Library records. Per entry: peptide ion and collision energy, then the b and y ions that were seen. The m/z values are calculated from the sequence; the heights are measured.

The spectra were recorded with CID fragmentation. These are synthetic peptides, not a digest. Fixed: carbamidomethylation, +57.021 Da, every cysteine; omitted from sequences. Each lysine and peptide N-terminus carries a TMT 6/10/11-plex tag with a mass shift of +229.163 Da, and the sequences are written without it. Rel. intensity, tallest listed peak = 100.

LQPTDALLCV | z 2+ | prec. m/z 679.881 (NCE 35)
278.117: 43 [y2]
343.254: 7 [b1]
391.201: 16 [y3]
471.313: 15 [b2]
504.285: 6 [y4]
568.366: 1 [b3]
575.322: 78 [y5]
669.413: 3 [b4]
784.440: 3 [b5]
855.477: 18 [b6]
888.450: 9 [y8]
968.561: 50 [b7]
1016.508: 15 [y9]
1081.646: 100 [b8]

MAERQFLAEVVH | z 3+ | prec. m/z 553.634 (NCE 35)
156.077: 4 [y1]
255.145: 7 [y2]
354.214: 3 [y3]
359.199: 6 [b4++]
432.248: 1 [b2]
483.256: 1 [y4]
496.763: 4 [b6++]
561.290: 6 [b3]
588.823: 7 [b8++]
614.328: 1 [y10++]
653.345: 72 [b9++]
667.377: 1 [y6]
702.879: 100 [b10++]
752.413: 86 [b11++]
1305.682: 1 [b9]
1404.751: 1 [b10]

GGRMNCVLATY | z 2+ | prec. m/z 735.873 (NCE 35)
283.129: 6 [y2]
373.202: 2 [b5++]
453.218: 8 [b6++]
500.314: 2 [b3]
502.752: 27 [b7++]
559.294: 61 [b8++]
594.813: 100 [b9++]
631.355: 24 [b4]
645.336: 92 [b10++]
726.349: 42 [y6]
745.398: 2 [b5]
905.428: 1 [b6]
1004.497: 9 [b7]
1117.581: 13 [b8]
1188.618: 13 [b9]
1289.666: 1 [b10]

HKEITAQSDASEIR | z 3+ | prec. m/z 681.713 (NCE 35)
288.203: 52 [y2]
362.747: 11 [b2++]
367.229: 7 [b1]
417.246: 1 [y3]
427.268: 66 [b3++]
483.810: 48 [b4++]
504.278: 3 [y4]
534.334: 21 [b5++]
539.262: 2 [y10++]
569.853: 18 [b6++]
575.315: 71 [y5]
633.882: 35 [b7++]
660.326: 10 [y12++]
690.342: 6 [y6]
724.487: 3 [b2]
734.912: 100 [b9++]
770.430: 2 [b10++]
777.374: 17 [y7]
813.946: 11 [b11++]
838.954: 25 [y13++]
853.530: 3 [b3]
878.468: 74 [b12++]
905.432: 11 [y8]
935.010: 19 [b13++]
966.614: 4 [b4]
976.469: 14 [y9]
1067.661: 2 [b5]
1077.517: 23 [y10]
1138.698: 2 [b6]
1190.601: 8 [y11]
1319.644: 3 [y12]

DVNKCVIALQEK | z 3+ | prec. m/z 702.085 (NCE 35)
345.197: 11 [b1]
376.276: 22 [y1]
444.266: 7 [b2]
458.287: 8 [b4++]
505.318: 22 [y2]
515.329: 1 [y7++]
538.302: 28 [b5++]
558.308: 3 [b3]
587.836: 55 [b6++]
633.377: 36 [y3]
644.378: 100 [b7++]
679.897: 64 [b8++]
736.439: 46 [b9++]
746.461: 35 [y4]
773.973: 7 [y9++]
800.468: 35 [b10++]
817.498: 44 [y5]
830.995: 11 [y10++]
864.990: 27 [b11++]
880.529: 20 [y11++]
915.566: 3 [b4]
930.582: 26 [y6]
1029.651: 5 [y7]
1174.665: 3 [b6]
1189.681: 3 [y8]
1287.750: 3 [b7]
1358.787: 2 [b8]
1471.871: 1 [b9]

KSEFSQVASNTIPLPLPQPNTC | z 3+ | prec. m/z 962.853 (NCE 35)
491.192: 8 [y4]
632.869: 1 [b7++]
668.387: 2 [b8++]
711.903: 1 [b9++]
716.303: 20 [y6]
768.925: 4 [b10++]
803.503: 2 [b3]
819.449: 12 [b11++]
829.387: 1 [y7]
875.991: 100 [b12++]
924.517: 3 [b13++]
926.440: 13 [y8]
950.571: 1 [b4]
981.059: 18 [b14++]
1029.585: 1 [b15++]
1086.127: 66 [b16++]
1136.577: 33 [y10]
1198.683: 32 [b18++]
1249.661: 2 [y11]
1304.231: 2 [b20++]
1354.755: 2 [b21++]
1750.974: 1 [b12]

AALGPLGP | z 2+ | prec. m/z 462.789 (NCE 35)
173.092: 32 [y2]
286.176: 1 [y3]
301.207: 2 [b1]
372.244: 4 [b2]
383.229: 10 [y4]
440.250: 12 [y5]
485.328: 7 [b3]
542.350: 10 [b4]
553.334: 2 [y6]
624.372: 1 [y7]
752.487: 82 [b6]
809.508: 100 [b7]

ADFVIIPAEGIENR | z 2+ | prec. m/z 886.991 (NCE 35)
289.162: 13 [y2]
301.207: 5 [b1]
416.234: 59 [b2]
418.204: 2 [y3]
563.303: 30 [b3]
588.310: 42 [y5]
662.371: 65 [b4]
717.353: 2 [y6]
775.455: 100 [b5]
788.390: 2 [y7]
888.539: 6 [b6]
998.527: 29 [y9]
1056.629: 2 [b8]
1111.611: 35 [y10]
1185.672: 10 [b9]
1210.679: 13 [y11]
1355.777: 1 [b11]
1357.747: 35 [y12]
1472.774: 5 [y13]
1484.820: 4 [b12]
1598.863: 2 [b13]

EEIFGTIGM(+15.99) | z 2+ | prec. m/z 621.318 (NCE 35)
223.075: 31 [y2]
336.159: 20 [y3]
437.206: 3 [y4]
488.255: 3 [b2]
494.228: 10 [y5]
601.339: 19 [b3]
641.296: 16 [y6]
748.408: 18 [b4]
754.380: 1 [y7]
805.429: 4 [b5]
906.477: 37 [b6]
1019.561: 100 [b7]
1076.583: 23 [b8]